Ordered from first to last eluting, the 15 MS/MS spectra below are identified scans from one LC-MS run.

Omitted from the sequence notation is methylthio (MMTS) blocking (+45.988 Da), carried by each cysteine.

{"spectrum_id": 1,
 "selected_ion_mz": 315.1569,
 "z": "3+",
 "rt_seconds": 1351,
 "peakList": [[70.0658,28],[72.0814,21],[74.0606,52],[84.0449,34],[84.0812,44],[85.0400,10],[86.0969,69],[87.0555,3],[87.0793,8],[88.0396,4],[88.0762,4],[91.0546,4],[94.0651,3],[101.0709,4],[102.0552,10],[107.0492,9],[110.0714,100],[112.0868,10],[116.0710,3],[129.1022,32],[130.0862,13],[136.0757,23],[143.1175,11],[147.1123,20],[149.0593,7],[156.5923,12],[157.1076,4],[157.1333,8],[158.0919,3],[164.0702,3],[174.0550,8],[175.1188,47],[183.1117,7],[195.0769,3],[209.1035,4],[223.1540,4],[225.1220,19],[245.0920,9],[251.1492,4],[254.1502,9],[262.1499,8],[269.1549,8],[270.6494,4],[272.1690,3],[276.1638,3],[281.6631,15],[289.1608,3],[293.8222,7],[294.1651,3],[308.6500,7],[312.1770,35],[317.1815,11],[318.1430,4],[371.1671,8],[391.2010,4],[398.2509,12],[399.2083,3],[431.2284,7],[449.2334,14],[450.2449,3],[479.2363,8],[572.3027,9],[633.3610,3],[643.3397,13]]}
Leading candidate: M(+15.99)YALHHR, 99%
Annotation:
| m/z | ion |
|---|---|
| 175.1188 | y1 |
| 312.1770 | y2 |
| 156.5923 | y2^2 |
| 449.2334 | y3 |
| 225.1220 | y3^2 |
| 281.6631 | y4^2 |
| 633.3610 | y5 |
| 317.1815 | y5^2 |
| 157.1076 | y1-H2O |
| 158.0919 | y1-NH3 |
| 294.1651 | y2-H2O |
| 431.2284 | y3-H2O |
| 318.1430 | b3-CH4SO |
| 293.8222 | p-CH4SO^3 |
| 223.1540 | LH-CO internal |
| 251.1492 | LH internal |
| 86.0969 | immonium L/I |
| 110.0714 | immonium H |
| 112.0868 | immonium R-NH3 |
| 136.0757 | immonium Y |

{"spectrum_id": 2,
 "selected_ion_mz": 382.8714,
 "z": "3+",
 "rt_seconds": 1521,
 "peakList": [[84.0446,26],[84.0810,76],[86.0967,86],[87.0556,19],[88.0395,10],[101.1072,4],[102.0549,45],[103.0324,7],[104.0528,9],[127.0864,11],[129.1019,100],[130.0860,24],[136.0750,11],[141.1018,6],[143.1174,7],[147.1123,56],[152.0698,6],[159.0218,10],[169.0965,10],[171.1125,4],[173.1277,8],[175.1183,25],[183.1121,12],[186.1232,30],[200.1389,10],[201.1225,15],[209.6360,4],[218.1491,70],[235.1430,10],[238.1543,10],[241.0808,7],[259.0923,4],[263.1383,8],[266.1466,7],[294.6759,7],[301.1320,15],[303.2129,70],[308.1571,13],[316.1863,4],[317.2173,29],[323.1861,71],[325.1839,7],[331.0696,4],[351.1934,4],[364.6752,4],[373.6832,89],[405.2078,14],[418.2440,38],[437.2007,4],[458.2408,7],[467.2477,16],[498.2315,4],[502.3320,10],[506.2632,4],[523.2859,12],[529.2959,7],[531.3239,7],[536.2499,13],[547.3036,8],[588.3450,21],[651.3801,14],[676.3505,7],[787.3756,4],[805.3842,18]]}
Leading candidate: NVKEEETVAK, 99%
Annotation:
| m/z | ion |
|---|---|
| 147.1123 | y1 |
| 218.1491 | y2 |
| 317.2173 | y3 |
| 209.6360 | y4^2 |
| 547.3036 | y5 |
| 676.3505 | y6 |
| 805.3842 | y7 |
| 467.2477 | y8^2 |
| 129.1019 | y1-H2O |
| 130.0860 | y1-NH3 |
| 200.1389 | y2-H2O |
| 201.1225 | y2-NH3 |
| 529.2959 | y5-H2O |
| 787.3756 | y7-H2O |
| 458.2408 | y8-H2O^2 |
| 325.1839 | b3-NH3 |
| 87.0556 | a1 |
| 186.1232 | a2 |
| 84.0446 | immonium E-H2O |
| 84.0810 | immonium K-NH3 |
| 101.1072 | immonium K |
| 102.0549 | immonium E |

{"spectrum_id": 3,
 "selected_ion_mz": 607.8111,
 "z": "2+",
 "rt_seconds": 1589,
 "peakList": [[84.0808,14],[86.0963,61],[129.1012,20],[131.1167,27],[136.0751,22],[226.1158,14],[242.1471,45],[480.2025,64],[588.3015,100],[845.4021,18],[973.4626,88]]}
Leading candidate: LQQQEPQTSR, 90%
Annotation:
| m/z | ion |
|---|---|
| 588.3015 | y5 |
| 845.4021 | y7 |
| 973.4626 | y8 |
| 242.1471 | b2 |
| 86.0963 | immonium L/I |

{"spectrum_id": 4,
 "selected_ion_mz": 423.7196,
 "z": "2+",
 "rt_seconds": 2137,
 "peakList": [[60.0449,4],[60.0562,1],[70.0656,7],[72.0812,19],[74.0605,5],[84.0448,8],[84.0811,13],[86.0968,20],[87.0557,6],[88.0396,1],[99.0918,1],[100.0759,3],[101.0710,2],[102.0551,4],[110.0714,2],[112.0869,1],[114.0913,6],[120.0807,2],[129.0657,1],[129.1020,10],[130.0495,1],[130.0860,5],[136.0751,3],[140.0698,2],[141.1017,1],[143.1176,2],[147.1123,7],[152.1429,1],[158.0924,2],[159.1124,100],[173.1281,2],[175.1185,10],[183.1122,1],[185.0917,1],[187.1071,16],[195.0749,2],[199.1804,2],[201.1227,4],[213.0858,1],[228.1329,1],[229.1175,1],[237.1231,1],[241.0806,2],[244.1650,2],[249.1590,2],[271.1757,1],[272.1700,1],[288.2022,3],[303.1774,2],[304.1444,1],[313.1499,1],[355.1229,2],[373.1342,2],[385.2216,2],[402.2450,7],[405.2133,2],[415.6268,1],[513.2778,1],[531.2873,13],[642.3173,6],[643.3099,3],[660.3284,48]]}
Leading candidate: SVEENLR, 99%
Annotation:
| m/z | ion |
|---|---|
| 175.1185 | y1 |
| 288.2022 | y2 |
| 402.2450 | y3 |
| 531.2873 | y4 |
| 660.3284 | y5 |
| 187.1071 | b2 |
| 158.0924 | y1-NH3 |
| 271.1757 | y2-NH3 |
| 385.2216 | y3-NH3 |
| 513.2778 | y4-H2O |
| 642.3173 | y5-H2O |
| 60.0449 | a1 |
| 159.1124 | a2 |
| 201.1227 | VE-CO internal |
| 228.1329 | NL internal |
| 229.1175 | VE internal |
| 355.1229 | EEN-H2O internal |
| 373.1342 | EEN internal |
| 72.0812 | immonium V |
| 84.0448 | immonium E-H2O |
| 86.0968 | immonium L/I |
| 87.0557 | immonium N |
| 102.0551 | immonium E |
| 112.0869 | immonium R-NH3 |

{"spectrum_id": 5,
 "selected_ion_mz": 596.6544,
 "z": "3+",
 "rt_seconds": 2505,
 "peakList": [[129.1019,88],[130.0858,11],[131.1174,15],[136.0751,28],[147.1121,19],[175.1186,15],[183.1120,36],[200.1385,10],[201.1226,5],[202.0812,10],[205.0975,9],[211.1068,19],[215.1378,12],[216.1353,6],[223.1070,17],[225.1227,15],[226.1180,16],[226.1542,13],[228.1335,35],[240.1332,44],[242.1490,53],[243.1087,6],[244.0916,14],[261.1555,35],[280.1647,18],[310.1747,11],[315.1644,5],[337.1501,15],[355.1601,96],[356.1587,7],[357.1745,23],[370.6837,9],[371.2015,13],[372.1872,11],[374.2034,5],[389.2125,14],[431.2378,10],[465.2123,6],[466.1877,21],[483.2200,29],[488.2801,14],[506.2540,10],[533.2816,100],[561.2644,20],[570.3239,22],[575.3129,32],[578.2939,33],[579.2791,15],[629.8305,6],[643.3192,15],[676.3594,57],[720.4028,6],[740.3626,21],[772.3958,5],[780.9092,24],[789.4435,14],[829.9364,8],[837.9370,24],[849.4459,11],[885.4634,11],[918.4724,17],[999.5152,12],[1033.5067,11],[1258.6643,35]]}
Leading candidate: LNSSKPKDELTSVQNK, 99%
Annotation:
| m/z | ion |
|---|---|
| 147.1121 | y1 |
| 261.1555 | y2 |
| 389.2125 | y3 |
| 488.2801 | y4 |
| 575.3129 | y5 |
| 676.3594 | y6 |
| 789.4435 | y7 |
| 918.4724 | y8 |
| 1033.5067 | y9 |
| 1258.6643 | y11 |
| 629.8305 | y11^2 |
| 780.9092 | y14^2 |
| 837.9370 | y15^2 |
| 228.1335 | b2 |
| 315.1644 | b3 |
| 999.5152 | b9 |
| 129.1019 | y1-H2O |
| 130.0858 | y1-NH3 |
| 371.2015 | y3-H2O |
| 372.1872 | y3-NH3 |
| 772.3958 | y14-NH3^2 |
| 211.1068 | b2-NH3 |
| 200.1385 | a2 |

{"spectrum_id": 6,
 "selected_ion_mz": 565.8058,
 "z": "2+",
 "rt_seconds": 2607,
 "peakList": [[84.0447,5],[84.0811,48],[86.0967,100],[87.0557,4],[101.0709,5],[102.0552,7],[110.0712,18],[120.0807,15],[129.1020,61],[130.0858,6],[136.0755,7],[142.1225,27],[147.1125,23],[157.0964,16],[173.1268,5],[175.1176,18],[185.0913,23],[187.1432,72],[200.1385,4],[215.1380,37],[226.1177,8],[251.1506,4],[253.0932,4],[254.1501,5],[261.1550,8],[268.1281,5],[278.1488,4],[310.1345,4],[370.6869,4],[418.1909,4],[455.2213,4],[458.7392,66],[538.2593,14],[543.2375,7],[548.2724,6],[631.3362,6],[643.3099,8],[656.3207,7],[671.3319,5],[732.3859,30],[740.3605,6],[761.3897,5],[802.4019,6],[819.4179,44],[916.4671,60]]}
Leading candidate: ITPSTEQLNK, 99%
Annotation:
| m/z | ion |
|---|---|
| 147.1125 | y1 |
| 261.1550 | y2 |
| 631.3362 | y5 |
| 732.3859 | y6 |
| 819.4179 | y7 |
| 916.4671 | y8 |
| 458.7392 | y8^2 |
| 215.1380 | b2 |
| 129.1020 | y1-H2O |
| 130.0858 | y1-NH3 |
| 187.1432 | a2 |
| 157.0964 | PS-CO internal |
| 185.0913 | PS internal |
| 543.2375 | PSTEQ internal |
| 656.3207 | PSTEQL internal |
| 84.0447 | immonium E-H2O |
| 84.0811 | immonium K-NH3 |
| 86.0967 | immonium L/I |
| 87.0557 | immonium N |
| 101.0709 | immonium Q |
| 102.0552 | immonium E |

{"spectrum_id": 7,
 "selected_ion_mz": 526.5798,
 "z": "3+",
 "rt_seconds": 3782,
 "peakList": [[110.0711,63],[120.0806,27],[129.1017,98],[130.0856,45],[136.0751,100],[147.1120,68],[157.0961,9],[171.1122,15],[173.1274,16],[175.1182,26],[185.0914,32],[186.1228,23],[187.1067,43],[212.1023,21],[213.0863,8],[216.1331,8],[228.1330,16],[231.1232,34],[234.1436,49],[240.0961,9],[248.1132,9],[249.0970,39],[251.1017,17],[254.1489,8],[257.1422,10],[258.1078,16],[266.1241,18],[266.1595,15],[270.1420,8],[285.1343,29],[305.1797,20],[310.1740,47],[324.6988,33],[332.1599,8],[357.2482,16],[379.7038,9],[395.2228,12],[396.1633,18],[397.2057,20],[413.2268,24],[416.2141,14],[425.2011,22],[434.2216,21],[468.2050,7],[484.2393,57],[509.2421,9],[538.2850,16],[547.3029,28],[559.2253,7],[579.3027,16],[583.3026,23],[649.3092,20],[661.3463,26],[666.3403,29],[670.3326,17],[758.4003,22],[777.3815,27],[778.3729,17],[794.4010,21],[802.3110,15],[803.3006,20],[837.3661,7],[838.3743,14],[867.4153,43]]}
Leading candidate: QHFYEDPNLEASK, 99%
Annotation:
| m/z | ion |
|---|---|
| 147.1120 | y1 |
| 234.1436 | y2 |
| 305.1797 | y3 |
| 434.2216 | y4 |
| 547.3029 | y5 |
| 661.3463 | y6 |
| 758.4003 | y7 |
| 379.7038 | y7^2 |
| 266.1241 | b2 |
| 129.1017 | y1-H2O |
| 130.0856 | y1-NH3 |
| 216.1331 | y2-H2O |
| 416.2141 | y4-H2O |
| 248.1132 | b2-H2O |
| 249.0970 | b2-NH3 |
| 396.1633 | b3-NH3 |
| 559.2253 | b4-NH3 |
| 802.3110 | b6-H2O |
| 803.3006 | b6-NH3 |
| 110.0711 | immonium H |
| 120.0806 | immonium F |
| 136.0751 | immonium Y |

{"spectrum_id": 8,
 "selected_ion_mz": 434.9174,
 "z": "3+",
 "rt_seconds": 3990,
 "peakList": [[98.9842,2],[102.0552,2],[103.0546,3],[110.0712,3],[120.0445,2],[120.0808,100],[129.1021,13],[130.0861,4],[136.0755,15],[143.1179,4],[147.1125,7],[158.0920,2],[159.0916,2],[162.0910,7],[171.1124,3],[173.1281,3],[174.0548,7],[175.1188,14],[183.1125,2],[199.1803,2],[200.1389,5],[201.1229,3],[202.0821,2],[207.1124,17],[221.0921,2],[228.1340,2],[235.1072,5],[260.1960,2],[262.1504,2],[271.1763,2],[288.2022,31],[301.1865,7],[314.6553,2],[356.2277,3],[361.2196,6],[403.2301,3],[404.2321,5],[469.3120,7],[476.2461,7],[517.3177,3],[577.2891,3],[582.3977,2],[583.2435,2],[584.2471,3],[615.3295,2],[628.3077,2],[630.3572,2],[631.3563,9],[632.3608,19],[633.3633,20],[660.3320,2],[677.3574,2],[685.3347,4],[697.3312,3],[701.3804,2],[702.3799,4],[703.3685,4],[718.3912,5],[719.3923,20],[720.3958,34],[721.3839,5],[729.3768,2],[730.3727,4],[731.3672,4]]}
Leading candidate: KNILLGSTDSVR, 90%
Annotation:
| m/z | ion |
|---|---|
| 175.1188 | y1 |
| 361.2196 | y3 |
| 476.2461 | y4 |
| 577.2891 | y5 |
| 356.2277 | b3 |
| 469.3120 | b4 |
| 582.3977 | b5 |
| 158.0920 | y1-NH3 |

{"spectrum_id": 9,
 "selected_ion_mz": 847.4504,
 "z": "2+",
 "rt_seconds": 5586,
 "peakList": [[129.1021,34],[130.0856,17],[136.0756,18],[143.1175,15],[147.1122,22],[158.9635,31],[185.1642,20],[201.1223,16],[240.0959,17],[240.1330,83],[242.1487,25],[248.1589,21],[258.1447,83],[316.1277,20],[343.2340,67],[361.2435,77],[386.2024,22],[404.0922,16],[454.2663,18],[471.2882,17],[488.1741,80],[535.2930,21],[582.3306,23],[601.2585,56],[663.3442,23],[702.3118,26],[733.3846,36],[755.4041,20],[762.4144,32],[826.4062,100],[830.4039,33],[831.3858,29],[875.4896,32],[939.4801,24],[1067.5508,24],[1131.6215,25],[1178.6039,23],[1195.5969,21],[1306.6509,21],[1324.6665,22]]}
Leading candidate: LSGLQQQLYQQM(+15.99)LK, 99%
Annotation:
| m/z | ion |
|---|---|
| 147.1122 | y1 |
| 535.2930 | y4 |
| 663.3442 | y5 |
| 826.4062 | y6 |
| 939.4801 | y7 |
| 1067.5508 | y8 |
| 1195.5969 | y9 |
| 201.1223 | b2 |
| 258.1447 | b3 |
| 755.4041 | b7 |
| 129.1021 | y1-H2O |
| 130.0856 | y1-NH3 |
| 343.2340 | y3-CH4SO |
| 471.2882 | y4-CH4SO |
| 762.4144 | y6-CH4SO |
| 875.4896 | y7-CH4SO |
| 1178.6039 | y9-NH3 |
| 1306.6509 | y10-NH3 |
| 240.1330 | b3-H2O |
| 386.2024 | SGLQ internal |
| 136.0756 | immonium Y |

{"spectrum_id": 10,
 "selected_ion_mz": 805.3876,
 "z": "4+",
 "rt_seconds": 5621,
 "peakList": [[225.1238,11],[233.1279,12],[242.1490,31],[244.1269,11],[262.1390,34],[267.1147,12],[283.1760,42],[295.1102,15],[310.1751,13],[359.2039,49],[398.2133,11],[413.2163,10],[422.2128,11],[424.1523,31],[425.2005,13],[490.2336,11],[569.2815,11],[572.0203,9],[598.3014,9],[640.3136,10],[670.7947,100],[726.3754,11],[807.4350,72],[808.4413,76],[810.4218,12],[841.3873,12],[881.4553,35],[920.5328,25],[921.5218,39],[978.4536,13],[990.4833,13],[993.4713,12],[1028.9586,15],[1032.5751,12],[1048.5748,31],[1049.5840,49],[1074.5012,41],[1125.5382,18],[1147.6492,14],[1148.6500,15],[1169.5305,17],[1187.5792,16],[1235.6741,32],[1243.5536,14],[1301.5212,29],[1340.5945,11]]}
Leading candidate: IQGNLHFAPGKPYQNAYGHFHDTSLYDK, 90%
Annotation:
| m/z | ion |
|---|---|
| 262.1390 | y2 |
| 425.2005 | y3 |
| 726.3754 | y6 |
| 841.3873 | y7 |
| 978.4536 | y8 |
| 1125.5382 | y9 |
| 1169.5305 | y20^2 |
| 242.1490 | b2 |
| 413.2163 | b4 |
| 810.4218 | b7 |
| 881.4553 | b8 |
| 244.1269 | y2-H2O |
| 225.1238 | b2-NH3 |
| 283.1760 | PGK internal |
| 422.2128 | GNLH internal |

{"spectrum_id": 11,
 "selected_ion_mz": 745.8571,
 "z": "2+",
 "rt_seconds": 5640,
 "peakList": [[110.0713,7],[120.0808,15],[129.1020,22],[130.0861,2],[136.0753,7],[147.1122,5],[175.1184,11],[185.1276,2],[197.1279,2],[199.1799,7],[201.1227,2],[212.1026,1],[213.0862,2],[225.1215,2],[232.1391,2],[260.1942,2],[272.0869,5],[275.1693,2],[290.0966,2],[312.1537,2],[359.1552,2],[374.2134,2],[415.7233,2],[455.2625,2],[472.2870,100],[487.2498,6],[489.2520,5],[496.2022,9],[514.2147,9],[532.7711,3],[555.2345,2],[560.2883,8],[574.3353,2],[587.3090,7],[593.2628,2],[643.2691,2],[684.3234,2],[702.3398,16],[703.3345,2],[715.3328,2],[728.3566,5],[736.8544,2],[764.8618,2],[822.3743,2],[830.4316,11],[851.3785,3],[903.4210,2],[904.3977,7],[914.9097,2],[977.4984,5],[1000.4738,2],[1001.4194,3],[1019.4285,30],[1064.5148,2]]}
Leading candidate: (-17.03)-QLSDSFKDDPSLR, 99%
Annotation:
| m/z | ion |
|---|---|
| 175.1184 | y1 |
| 472.2870 | y4 |
| 587.3090 | y5 |
| 702.3398 | y6 |
| 830.4316 | y7 |
| 415.7233 | y7^2 |
| 977.4984 | y8 |
| 489.2520 | y8^2 |
| 532.7711 | y9^2 |
| 225.1215 | b2 |
| 312.1537 | b3 |
| 514.2147 | b5 |
| 904.3977 | b8 |
| 1019.4285 | b9 |
| 455.2625 | y4-NH3 |
| 684.3234 | y6-H2O |
| 496.2022 | b5-H2O |
| 643.2691 | b6-H2O |
| 1001.4194 | b9-H2O |
| 593.2628 | b11-H2O^2 |
| 197.1279 | a2 |
| 736.8544 | p-H2O^2 |
| 201.1227 | LS internal |
| 213.0862 | DP internal |
| 272.0869 | SDS-H2O internal |
| 290.0966 | SDS internal |
| 359.1552 | KDD internal |
| 120.0808 | immonium F |

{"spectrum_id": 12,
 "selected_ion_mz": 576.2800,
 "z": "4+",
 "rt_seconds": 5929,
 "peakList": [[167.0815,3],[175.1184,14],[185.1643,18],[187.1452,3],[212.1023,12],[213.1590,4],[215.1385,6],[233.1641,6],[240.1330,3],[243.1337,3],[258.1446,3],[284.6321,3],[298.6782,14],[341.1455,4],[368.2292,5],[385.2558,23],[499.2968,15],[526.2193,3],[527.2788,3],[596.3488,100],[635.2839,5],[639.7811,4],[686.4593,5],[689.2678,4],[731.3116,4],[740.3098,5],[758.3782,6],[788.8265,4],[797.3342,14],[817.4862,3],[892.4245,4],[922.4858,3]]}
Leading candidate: NPENWHRDDIDSNIPNPLR, 90%
Annotation:
| m/z | ion |
|---|---|
| 175.1184 | y1 |
| 385.2558 | y3 |
| 499.2968 | y4 |
| 596.3488 | y5 |
| 298.6782 | y5^2 |
| 212.1023 | b2 |
| 341.1455 | b3 |
| 740.3098 | b12^2 |
| 797.3342 | b13^2 |
| 368.2292 | y3-NH3 |
| 731.3116 | b12-H2O^2 |
| 788.8265 | b13-NH3^2 |

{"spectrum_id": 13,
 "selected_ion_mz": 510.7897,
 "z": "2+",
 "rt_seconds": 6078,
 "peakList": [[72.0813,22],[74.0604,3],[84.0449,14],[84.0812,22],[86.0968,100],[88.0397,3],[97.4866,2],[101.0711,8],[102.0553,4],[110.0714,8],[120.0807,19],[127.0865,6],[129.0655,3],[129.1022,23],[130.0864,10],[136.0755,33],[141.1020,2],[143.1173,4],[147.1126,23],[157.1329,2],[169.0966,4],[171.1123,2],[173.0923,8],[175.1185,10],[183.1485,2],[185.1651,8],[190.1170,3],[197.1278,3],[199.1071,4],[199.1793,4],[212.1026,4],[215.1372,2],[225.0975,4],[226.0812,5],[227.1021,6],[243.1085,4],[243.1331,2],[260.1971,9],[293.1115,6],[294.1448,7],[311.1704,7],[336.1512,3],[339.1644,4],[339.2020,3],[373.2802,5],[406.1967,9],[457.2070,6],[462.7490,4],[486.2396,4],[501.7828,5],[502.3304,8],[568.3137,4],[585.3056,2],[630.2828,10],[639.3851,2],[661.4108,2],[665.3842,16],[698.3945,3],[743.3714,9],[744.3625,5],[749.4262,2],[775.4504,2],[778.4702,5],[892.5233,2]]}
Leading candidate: QNIYELIK, 99%
Annotation:
| m/z | ion |
|---|---|
| 147.1126 | y1 |
| 260.1971 | y2 |
| 373.2802 | y3 |
| 665.3842 | y5 |
| 778.4702 | y6 |
| 243.1085 | b2 |
| 129.1022 | y1-H2O |
| 130.0864 | y1-NH3 |
| 225.0975 | b2-H2O |
| 226.0812 | b2-NH3 |
| 339.1644 | b3-NH3 |
| 630.2828 | b5-H2O |
| 743.3714 | b6-H2O |
| 744.3625 | b6-NH3 |
| 101.0711 | a1 |
| 501.7828 | p-H2O^2 |
| 215.1372 | EL-CO internal |
| 243.1331 | EL internal |
| 293.1115 | YE internal |
| 406.1967 | IYE internal |
| 84.0449 | immonium E-H2O |
| 84.0812 | immonium K-NH3 |
| 86.0968 | immonium L/I |
| 102.0553 | immonium E |
| 136.0755 | immonium Y |

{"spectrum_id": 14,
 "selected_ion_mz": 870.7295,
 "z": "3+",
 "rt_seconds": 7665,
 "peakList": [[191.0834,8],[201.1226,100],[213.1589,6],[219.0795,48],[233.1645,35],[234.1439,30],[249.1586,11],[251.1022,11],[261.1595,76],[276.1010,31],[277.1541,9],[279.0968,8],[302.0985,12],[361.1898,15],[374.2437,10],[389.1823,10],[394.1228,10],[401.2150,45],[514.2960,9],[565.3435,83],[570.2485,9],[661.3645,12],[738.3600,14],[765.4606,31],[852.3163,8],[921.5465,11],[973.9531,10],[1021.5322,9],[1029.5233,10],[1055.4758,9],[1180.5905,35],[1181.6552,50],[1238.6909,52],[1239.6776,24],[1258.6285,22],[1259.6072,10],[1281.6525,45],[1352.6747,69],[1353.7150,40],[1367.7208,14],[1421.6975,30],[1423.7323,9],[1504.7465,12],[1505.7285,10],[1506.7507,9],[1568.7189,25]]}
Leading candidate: SLADDYDYVM(+15.99)YGTAYKFEEVSK, 90%
Annotation:
| m/z | ion |
|---|---|
| 234.1439 | y2 |
| 738.3600 | y6 |
| 1029.5233 | y8 |
| 1258.6285 | y11 |
| 1421.6975 | y12 |
| 1568.7189 | y13 |
| 201.1226 | b2 |
| 302.0985 | ADD internal |
| 394.1228 | DDY internal |

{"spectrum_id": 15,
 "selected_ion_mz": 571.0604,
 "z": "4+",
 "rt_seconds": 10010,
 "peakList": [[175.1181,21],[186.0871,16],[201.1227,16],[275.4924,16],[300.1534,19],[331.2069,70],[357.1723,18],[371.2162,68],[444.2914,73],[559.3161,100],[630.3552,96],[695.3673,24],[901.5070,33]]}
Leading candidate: VSTSVGTVIGQFGFGTLADIVGR, 90%
Annotation:
| m/z | ion |
|---|---|
| 175.1181 | y1 |
| 331.2069 | y3 |
| 444.2914 | y4 |
| 559.3161 | y5 |
| 630.3552 | y6 |
| 357.1723 | b4-H2O |
| 186.0871 | GQ internal |
| 201.1227 | TV internal |
| 300.1534 | LAD internal |

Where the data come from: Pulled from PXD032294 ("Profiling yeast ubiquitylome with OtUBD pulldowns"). The specimen is from Saccharomyces cerevisiae. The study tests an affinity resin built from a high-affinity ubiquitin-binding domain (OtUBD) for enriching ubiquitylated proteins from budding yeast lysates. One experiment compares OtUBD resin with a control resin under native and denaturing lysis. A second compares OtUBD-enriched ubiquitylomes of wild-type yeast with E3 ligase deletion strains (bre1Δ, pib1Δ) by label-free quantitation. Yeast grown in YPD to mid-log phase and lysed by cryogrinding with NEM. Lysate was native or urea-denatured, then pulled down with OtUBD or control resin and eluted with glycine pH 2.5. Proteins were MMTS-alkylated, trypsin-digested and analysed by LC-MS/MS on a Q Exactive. Conditions of this sample: material: whole cell lysate, affinity pulldown eluate; medium: YPD; time: mid-exponential phase. Peptides were generated by digestion with trypsin. MS used: Q Exactive.